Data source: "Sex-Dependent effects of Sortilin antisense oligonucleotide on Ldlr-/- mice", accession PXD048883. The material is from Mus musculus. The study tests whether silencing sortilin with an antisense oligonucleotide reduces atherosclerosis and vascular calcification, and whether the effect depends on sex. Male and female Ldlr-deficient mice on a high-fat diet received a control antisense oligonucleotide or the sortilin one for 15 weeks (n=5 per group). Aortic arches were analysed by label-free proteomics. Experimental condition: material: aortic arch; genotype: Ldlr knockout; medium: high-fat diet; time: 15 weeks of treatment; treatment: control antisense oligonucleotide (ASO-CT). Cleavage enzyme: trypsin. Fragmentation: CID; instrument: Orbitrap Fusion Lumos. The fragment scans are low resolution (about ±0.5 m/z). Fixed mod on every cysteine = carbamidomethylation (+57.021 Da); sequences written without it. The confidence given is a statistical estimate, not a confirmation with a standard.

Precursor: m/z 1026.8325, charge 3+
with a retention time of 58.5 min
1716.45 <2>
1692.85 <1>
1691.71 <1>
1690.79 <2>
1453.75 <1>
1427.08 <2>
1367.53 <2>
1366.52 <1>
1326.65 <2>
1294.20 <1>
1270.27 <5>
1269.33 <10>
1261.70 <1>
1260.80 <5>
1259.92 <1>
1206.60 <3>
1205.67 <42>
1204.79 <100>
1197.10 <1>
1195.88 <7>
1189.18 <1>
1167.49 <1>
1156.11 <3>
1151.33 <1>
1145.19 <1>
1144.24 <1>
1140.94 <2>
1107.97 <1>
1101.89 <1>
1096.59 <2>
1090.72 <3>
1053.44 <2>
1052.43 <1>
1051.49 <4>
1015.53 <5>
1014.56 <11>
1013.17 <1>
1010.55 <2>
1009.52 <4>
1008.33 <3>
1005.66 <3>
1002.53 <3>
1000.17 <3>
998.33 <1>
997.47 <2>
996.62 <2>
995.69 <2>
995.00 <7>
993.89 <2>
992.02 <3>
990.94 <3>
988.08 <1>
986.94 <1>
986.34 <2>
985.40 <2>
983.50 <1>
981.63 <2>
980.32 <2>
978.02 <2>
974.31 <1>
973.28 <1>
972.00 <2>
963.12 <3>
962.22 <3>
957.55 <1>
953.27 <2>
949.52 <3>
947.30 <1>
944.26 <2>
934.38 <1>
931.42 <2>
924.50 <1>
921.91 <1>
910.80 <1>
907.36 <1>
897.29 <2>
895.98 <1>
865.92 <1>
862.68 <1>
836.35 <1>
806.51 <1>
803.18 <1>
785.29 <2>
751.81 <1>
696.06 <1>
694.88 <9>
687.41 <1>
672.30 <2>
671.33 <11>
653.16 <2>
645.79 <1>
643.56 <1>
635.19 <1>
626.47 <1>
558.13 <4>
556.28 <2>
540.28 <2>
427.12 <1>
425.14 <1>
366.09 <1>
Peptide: LLDSLEPPGEPGPSTSIPENDTVDGREEK (confidence 85%); else something unlisted (confidence 15%)
Modified residues: none
Molecular formula: C130H208N34O52
Mass error: +2.6 ppm
Share of listed intensity explained: 42%
Protein match: TFG protein (Tfg, Q9Z1A1)
Residues: 119-147
Taxon: Mus musculus
Neutral mass: 3077.476 Da
Residues the ladder does not order: L1-L5, P8-E10, P11-I17, P18-K29
Peak labels: 671.33 is b6 | 672.30 is b6 M+1 | 694.88 is y12 2+ | 1005.66 is y19-H2O 2+ | 1014.56 is y19 2+ | 1051.49 is b10 | 1052.43 is b10 M+1 | 1156.11 is y22 2+ | 1204.79 is y23 2+ | 1269.33 is y24 2+ | 1690.79 is b17 | 1691.71 is b17 M+1